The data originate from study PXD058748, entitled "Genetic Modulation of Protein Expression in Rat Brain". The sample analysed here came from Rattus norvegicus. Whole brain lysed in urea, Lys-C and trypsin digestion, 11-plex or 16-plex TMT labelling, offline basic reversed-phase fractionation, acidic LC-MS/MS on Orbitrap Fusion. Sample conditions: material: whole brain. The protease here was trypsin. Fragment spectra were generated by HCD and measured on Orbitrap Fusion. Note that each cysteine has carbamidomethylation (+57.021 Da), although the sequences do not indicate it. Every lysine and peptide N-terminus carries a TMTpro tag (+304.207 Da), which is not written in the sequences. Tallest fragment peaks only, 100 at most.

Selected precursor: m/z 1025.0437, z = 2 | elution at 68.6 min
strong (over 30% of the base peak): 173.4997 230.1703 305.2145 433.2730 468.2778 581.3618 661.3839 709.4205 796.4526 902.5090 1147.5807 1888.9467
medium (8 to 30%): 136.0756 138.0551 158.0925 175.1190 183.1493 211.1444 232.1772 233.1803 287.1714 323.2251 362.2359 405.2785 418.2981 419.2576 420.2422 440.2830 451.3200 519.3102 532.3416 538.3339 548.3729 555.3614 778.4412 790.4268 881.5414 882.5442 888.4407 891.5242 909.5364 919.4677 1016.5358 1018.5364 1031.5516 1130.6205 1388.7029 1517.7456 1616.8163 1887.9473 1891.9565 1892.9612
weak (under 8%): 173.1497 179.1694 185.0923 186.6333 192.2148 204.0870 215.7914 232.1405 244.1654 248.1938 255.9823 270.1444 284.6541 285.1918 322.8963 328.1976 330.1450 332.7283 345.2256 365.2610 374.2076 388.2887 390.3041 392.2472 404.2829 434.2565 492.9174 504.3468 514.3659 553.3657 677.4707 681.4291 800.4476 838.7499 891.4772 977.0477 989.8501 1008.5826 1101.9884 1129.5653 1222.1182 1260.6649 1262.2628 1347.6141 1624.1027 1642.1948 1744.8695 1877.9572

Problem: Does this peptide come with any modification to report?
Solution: No, nothing to report.

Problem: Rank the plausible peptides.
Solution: GAVEEEVEPSYPILGR [99%]

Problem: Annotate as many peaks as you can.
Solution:
ion	m/z
y1	175.1190
y2	232.1405
y3	345.2256
y5	555.3614
y8	902.5090
y9	1031.5516
y10	1130.6205
y12	1388.7029
y13	1517.7456
y14	1616.8163
b1	362.2359
b2	433.2730
b3	532.3416
b4	661.3839
b5	790.4268
b6	919.4677
b7	1018.5364
b8	1147.5807
y1-NH3	158.0925
y3-NH3	328.1976
y5-NH3	538.3339
b8-H2O	1129.5653
a2	405.2785
a3	504.3468
a6	891.4772
precursor-NH3^2	1016.5358
internal YPI	374.2076
imm. Y	136.0756
cleaved tag	305.2145

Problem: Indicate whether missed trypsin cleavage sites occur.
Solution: There are none.